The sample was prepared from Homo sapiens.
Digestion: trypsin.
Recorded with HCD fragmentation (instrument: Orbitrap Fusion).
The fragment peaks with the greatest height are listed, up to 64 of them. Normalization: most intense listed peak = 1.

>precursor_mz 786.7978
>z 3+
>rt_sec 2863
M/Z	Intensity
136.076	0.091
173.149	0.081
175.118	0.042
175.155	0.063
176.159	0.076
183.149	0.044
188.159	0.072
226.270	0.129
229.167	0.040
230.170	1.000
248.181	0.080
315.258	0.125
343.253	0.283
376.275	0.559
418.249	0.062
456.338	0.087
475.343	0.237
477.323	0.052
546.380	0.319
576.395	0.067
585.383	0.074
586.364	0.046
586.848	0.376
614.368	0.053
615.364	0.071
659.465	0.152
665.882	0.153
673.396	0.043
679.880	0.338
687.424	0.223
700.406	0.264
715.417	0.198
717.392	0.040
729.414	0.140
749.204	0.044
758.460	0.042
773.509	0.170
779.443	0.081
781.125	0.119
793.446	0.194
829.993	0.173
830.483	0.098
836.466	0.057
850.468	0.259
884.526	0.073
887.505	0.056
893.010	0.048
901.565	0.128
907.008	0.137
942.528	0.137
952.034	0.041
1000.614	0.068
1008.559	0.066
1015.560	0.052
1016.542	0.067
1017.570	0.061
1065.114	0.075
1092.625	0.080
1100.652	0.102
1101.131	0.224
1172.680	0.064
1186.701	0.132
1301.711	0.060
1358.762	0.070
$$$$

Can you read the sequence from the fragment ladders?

The precursor at m/z 786.7978, charge 3+, has a neutral mass of 2357.372 Da.

y ladder from the C-terminus, baseline water + proton = 19.018:
y1 376.275: +357.257 = K(+229.16)
y2 475.343: +99.068 = V
y3 546.380: +71.037 = A
y4 659.465: +113.085 = L/I
y5 773.509: +114.044 = N
y6 901.565: +128.056 = Q
y? 1186.701: +285.136 = a gap that could be E + R, or V + W
y? 1301.711: +115.010 = a gap consistent with D
Final y -> MH+: 1056.67 = an unresolved gap

b ions: N-terminus first, starting mass one proton (1.007):
b1 343.253: +342.246 = L/I with the terminal +229.16
b2 456.338: +113.085 = L/I
b3 585.383: +129.045 = E
b4 700.406: +115.023 = D
b6 1172.680: +472.274 = a gap that could be D + K(+229.16)
b? 1358.762: +186.082 = a gap that could be W, or A + D, or E + G, or S + V

b 700.406 plus y 1301.711 differs from the neutral mass plus two protons by 357.27 = K(+229.16)
b 1358.762 plus y 901.565 differs from the neutral mass plus two protons by 99.06 = V

What the steps support is (+229.16)-LLEDK(+229.16)[gap 115.010][gap 186.082]VQNLAVK(+229.16); they leave the rest open. L stands for leucine or isoleucine, which have the same mass.

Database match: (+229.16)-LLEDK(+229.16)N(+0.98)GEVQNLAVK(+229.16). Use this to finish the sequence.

115.010 Da is N(+0.98), whose residues add up to 115.027.
186.082 Da is GE, whose residues add up to 186.064.
The peptide's calculated mass is 2357.377 Da.

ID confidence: secure, 99%
Annotation: intact tag 230.170, y1 376.275, b6++ 586.848, b8++ 679.880, y3 546.380, b1 343.253, b4 700.406, b11++ 850.468, y2 475.343, int LEDK(+229.16) 715.417, b10++ 793.446, y11++ 829.993, y5 773.509, y4 659.465, b9++ 729.414, b12++ 907.008, b13++ 942.528, y9 1186.701, y6 901.565, a1 315.258, precursor-NH3+++ 781.125, b2 456.338, b3 585.383, y6-NH3 884.526, b7++ 615.364, b8 1358.762, y14++ 1008.559, b6 1172.680, y10 1301.711, y12++ 887.505, y13++ 952.034